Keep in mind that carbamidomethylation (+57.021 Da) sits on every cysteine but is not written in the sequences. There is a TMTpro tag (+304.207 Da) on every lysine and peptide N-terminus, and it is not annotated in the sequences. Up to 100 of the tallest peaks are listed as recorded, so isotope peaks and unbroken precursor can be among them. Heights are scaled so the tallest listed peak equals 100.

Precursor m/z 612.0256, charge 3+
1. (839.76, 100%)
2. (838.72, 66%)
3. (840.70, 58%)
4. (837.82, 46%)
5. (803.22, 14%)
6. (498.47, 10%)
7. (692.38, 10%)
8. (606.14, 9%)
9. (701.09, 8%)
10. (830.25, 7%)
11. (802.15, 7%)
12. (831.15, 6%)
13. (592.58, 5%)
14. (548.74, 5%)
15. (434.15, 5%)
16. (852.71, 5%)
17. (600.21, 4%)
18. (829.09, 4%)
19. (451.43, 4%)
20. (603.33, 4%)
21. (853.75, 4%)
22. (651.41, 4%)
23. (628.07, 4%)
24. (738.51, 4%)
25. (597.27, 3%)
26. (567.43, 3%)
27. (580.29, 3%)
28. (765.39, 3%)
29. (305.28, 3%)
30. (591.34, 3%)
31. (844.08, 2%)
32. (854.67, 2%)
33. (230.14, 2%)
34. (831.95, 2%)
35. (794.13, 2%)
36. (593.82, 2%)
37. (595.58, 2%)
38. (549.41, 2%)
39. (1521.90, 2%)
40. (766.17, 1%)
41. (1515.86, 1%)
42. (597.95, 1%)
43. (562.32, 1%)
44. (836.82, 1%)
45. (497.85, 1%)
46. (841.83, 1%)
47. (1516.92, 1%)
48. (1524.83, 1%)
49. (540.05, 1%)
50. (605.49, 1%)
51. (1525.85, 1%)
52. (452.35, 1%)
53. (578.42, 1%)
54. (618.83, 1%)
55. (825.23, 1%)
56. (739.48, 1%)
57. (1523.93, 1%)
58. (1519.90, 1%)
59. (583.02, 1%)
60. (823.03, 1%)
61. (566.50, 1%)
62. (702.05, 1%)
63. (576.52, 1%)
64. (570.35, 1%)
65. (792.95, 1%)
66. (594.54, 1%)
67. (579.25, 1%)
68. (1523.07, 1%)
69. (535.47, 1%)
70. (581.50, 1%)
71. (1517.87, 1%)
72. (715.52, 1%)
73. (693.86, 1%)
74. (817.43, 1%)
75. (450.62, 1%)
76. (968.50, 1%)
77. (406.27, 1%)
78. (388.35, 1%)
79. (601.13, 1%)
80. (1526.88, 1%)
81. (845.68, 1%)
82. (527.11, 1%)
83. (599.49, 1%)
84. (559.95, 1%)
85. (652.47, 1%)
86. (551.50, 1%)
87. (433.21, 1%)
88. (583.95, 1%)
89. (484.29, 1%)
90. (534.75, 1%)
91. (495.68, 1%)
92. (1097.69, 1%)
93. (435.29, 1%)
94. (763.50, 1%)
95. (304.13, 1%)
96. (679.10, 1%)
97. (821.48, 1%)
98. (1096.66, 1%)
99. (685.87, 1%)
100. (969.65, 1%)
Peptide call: EKETSAEK, probability 99%
Theoretical neutral mass: 1833.0665 Da; Mass error: -6.3 ppm; Bonds covered: 6 of 7; Observed mass: 1833.055 Da; Order taken from the database: K2-E3
Ion assignments: 451.43 y1+, 580.29 y2+, 651.41 y3+, 738.51 y4+, 839.76 y5+, 701.09 y7++, 498.47 b3++, 548.74 b4++, 592.58 b5++, 628.07 b6++, 838.72 a2+, 606.14 precursor-H2O+++, 452.35 y1+ isotope, 652.47 y3+ isotope, 739.48 y4+ isotope, 840.70 y5+ isotope

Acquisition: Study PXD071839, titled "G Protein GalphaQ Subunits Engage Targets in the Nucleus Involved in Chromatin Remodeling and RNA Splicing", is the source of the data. The sample material stems from Homo sapiens. The sample: strain: HEK293A; material: cells; extract: streptavidin pulldown of biotinylated proteins; multiplexed conditions: Galphaq(Q209L)-TurboID, Galphaq(wild type)-TurboID, TurboID-CaaX control. Cleaved with trypsin. Peptides were fragmented with CID and the spectra were recorded on Orbitrap Fusion. Fragment tolerance: 0.5 m/z.